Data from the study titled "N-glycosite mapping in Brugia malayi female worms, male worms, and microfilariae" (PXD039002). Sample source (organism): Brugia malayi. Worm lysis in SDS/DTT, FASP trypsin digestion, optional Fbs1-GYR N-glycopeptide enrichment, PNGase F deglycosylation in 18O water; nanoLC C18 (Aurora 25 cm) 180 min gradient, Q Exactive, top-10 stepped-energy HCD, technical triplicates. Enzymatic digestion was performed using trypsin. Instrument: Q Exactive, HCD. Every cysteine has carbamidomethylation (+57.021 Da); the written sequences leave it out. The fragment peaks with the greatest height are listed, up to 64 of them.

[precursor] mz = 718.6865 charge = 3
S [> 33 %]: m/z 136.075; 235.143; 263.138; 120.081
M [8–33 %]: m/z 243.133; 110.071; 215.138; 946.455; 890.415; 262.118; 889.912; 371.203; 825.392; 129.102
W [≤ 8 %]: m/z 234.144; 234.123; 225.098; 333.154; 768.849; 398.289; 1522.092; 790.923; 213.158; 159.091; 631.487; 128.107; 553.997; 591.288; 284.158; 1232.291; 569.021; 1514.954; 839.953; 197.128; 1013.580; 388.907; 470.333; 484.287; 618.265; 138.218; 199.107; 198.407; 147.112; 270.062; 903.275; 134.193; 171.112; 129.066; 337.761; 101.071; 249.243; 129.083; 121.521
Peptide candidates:
  YVIELTDSNFEEMVLHSK - 0.90
Mods: none; Theoretical neutral mass: 2153.0351 Da; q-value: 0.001; From protein: Protein disulfide-isomerase A6 homolog (bma-pdi-6, A0A0H5S7C9); Residues: 155-172; Observed mass: 2153.038 Da
Interpreted peaks: 147.112 = y1 +K | 234.144 = y2 +S | 371.203 = y3 +H | 484.287 = y4 +L | 768.849 = y13^2 | 825.392 = y14^2 +L | 889.912 = y15^2 +E | 946.455 = y16^2 +I | 263.138 = b2 +YV | 129.102 = y1-H2O | 235.143 = a2 | 197.128 = LT-H2O internal | 213.158 = VI internal | 215.138 = LT internal | 225.098 = HS internal | 234.123 = NF-CO internal | 243.133 = IE internal | 262.118 = NF internal | 110.071 = H immonium | 120.081 = F immonium | 136.075 = Y immonium | 890.415 = y15^2 M+1